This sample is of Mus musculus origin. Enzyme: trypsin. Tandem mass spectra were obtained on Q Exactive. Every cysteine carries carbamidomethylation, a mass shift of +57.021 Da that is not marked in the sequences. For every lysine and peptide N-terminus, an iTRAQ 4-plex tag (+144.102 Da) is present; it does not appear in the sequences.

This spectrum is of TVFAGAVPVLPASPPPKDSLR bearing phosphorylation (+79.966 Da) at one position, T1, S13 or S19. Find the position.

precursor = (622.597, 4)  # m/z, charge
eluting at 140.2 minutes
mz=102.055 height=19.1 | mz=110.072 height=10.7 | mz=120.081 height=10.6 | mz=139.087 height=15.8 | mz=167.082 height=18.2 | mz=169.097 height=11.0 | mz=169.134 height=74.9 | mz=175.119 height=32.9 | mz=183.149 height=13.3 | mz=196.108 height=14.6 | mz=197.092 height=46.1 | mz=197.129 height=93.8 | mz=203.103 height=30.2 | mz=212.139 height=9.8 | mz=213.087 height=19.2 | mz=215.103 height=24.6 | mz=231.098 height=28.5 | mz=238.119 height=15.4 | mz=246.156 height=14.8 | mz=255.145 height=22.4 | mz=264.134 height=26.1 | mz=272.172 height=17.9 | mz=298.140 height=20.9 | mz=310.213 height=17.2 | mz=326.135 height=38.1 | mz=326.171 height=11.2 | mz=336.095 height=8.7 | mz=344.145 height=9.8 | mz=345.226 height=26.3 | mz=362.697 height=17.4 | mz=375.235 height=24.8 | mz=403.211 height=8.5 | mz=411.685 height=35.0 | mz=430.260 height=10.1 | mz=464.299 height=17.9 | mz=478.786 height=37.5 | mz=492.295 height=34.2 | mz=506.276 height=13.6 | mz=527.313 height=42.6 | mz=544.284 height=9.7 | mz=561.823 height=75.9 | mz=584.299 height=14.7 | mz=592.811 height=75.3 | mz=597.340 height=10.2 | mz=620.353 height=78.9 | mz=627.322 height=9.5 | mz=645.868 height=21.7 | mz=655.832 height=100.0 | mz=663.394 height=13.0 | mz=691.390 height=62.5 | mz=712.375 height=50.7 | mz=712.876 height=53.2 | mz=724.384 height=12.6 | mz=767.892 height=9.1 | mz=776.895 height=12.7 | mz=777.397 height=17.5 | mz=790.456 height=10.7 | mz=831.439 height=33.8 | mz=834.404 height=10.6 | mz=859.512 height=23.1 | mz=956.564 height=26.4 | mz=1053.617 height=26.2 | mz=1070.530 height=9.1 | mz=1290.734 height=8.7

TVFAGAVPVLPAS[Phospho]PPPKDSLR, modified at S13. For y7++ at 478.786, y8++ at 527.313 and y7 at 956.564, S13 gives a match and placement on S19 gives none. The assignment to S13 agrees with b3 at 492.295, b5 at 620.353 and b6 at 691.390, while the assignment to T1 does not.

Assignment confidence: 99%
Peak assignments: 120.08 -> immonium F | 175.12 -> y1 | 246.16 -> b1 | 310.21 -> int. PVL | 336.10 -> int. PAS[Phospho] | 345.23 -> b2 | 375.24 -> y3 | 430.26 -> y6++ | 464.30 -> a3 | 478.79 -> y7++ | 492.30 -> b3 | 527.31 -> y8++ | 561.82 -> y9-H3PO4++ | 597.34 -> y10-H3PO4++ | 620.35 -> b5 | 645.87 -> y11-H3PO4++ | 663.39 -> a6 | 691.39 -> b6 | 790.46 -> b7 | 859.51 -> y6 | 956.56 -> y7 | 1053.62 -> y8 | 1290.73 -> y11-H3PO4